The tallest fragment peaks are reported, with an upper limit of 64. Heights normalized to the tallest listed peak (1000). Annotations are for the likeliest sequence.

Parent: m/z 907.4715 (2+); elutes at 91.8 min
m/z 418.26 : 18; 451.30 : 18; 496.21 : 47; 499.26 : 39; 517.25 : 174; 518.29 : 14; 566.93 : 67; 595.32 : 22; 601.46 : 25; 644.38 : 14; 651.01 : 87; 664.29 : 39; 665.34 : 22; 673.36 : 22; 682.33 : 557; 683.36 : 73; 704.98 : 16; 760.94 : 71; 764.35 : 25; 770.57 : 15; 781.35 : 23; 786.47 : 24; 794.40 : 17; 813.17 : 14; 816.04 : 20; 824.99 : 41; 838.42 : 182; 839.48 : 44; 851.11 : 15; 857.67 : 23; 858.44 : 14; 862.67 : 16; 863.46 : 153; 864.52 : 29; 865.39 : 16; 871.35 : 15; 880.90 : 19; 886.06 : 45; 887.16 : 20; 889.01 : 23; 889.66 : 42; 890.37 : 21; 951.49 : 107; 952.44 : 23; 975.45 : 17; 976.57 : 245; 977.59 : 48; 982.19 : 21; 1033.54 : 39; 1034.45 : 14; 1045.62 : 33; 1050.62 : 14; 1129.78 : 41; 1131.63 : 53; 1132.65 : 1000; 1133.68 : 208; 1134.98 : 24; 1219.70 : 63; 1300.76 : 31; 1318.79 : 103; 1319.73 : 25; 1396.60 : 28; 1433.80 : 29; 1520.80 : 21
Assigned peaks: {"496.21": "y4+", "595.32": "y5+", "682.33": "y6+", "781.35": "y7+", "838.42": "y8+", "951.49": "y9+", "1396.60": "y13+", "863.46": "b5+", "976.57": "b6+", "1132.65": "b8+", "1219.70": "b9+", "1318.79": "b10+", "1433.80": "b11+", "1520.80": "b12+", "664.29": "y6-H2O+", "1300.76": "b10-H2O+", "683.36": "y6+ isotope", "839.48": "y8+ isotope", "864.52": "b5+ isotope", "952.44": "y9+ isotope", "977.59": "b6+ isotope", "1133.68": "b8+ isotope", "1319.73": "b10+ isotope"}
Possible peptides:
1) (tmtpro)-LGC(cam)EVLGVSVDSQF (confident)
Share of listed intensity explained: 71%; Precursor neutral mass: 1812.928 Da; Peptide ends: one end was not made by the enzyme

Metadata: Sample source (organism): Homo sapiens. Conditions of this sample: material: retina (macular punch inferior to fovea); mixed in multiplex: post-mortem interval 12 h and 18 h, 7 donors; fraction: high pH fraction 24% acetonitrile. Digestion protease: trypsin. Measured on Orbitrap Eclipse (CID). Fragment masses are of low resolution, good to about 0.5 m/z.